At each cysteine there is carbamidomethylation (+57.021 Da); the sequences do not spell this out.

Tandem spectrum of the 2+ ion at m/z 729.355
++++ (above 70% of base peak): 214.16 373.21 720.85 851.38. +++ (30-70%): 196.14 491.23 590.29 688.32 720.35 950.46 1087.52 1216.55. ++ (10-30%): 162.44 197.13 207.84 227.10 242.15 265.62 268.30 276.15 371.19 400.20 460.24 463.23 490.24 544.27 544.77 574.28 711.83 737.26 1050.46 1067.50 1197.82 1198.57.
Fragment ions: 276.15 y2 +EK, 373.21 y3 +P, 460.24 y4 +S, 574.28 y5 +N, 688.32 y6 +N, 851.38 y7 +Y, 950.46 y8 +V, 1087.52 y9 +H, 544.27 y9++, 1216.55 y10 +E, 242.15 b2 +QI, 371.19 b3 +E, 1198.57 y10-H2O, 490.24 b4-H2O, 491.23 b4-NH3, 590.29 b5-NH3, 1067.50 b9-H2O, 214.16 a2, 720.35 precursor-H2O++, 720.85 precursor-NH3++, 227.10 int PE, 400.20 int HVY, 544.77 y9++ iso1
First choice: QIEHVYNNSPEK (99%)
PTMs: none
Theoretical neutral mass: 1456.6947 Da
Share of listed intensity explained: 79%
Bond coverage: 9 of 11
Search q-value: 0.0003
Precursor neutral mass: 1456.695 Da
Stretches of unproven order: Q1-I2, E11-K12

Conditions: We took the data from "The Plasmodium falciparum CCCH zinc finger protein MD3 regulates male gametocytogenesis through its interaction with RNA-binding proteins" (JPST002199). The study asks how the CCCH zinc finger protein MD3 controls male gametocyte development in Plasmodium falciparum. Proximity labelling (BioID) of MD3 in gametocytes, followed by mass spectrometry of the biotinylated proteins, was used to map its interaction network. The protein sample was treated with trypsin for digestion. Fragmented by HCD.